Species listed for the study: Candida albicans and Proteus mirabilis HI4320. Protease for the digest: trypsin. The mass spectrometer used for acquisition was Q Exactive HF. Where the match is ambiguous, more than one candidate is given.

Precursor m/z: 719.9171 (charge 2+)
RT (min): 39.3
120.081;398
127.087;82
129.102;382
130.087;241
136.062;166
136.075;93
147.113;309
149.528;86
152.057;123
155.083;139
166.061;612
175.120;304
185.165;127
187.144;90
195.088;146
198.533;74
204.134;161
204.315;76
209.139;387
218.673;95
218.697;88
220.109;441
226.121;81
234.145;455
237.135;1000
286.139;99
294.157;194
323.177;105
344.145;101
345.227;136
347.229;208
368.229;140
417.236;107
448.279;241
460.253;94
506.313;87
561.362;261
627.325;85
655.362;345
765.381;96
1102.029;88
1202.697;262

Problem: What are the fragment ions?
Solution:
m/z 147.113: y1 +K
m/z 234.145: y2 +S
m/z 347.229: y3 +L
m/z 448.279: y4 +T
m/z 561.362: y5 +L
m/z 1202.697: y11
m/z 237.135: b2 +VH
m/z 294.157: b3 +G
m/z 765.381: b7
m/z 129.102: y1-H2O
m/z 130.087: y1-NH3
m/z 209.139: a2
m/z 195.088: internal HG
m/z 344.145: internal DEV

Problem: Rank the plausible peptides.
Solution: VHGKDEVILTLSK - 99%

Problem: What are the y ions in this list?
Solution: y1, y2, y3, y4, y5 and y11.

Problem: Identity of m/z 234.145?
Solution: m/z 234.145 is assigned as y2, that is, the last 2 residues (SK), charge 1+.

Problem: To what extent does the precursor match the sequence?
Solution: With a calculated m/z of 719.9168, the error comes to +0.4 ppm.